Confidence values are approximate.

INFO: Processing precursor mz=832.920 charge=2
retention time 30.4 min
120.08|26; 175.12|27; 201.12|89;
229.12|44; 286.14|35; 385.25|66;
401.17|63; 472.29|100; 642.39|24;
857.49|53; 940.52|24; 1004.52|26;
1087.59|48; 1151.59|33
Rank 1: DIGDLFM(+15.99)TNAVSPIR [99%]
Modified residues: oxidation on M7
Monoisotopic mass: 1663.8240 Da
Share of listed intensity explained: 100%
Cleavages seen: 10 of 14
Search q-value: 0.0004
Measured neutral mass: 1663.825 Da
Stretches of unproven order: D1-I2, T8-N9, A10-V11, P13-I14
Annotated peaks:
  472.29 y4
  201.12 a2
  385.25 y3
  401.17 b4
  857.49 y8
  1087.59 y10-CH4SO
  229.12 b2
  286.14 b3
  1151.59 y10
  175.12 y1
  1004.52 y9
  120.08 imm. F
  940.52 y9-CH4SO
  642.39 y6

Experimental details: The sample: material: biological traces on historical clothing; extract: SDS-PAGE single band, trypsin digest. The digest was prepared with trypsin. The mass spectrometer was Orbitrap Astral.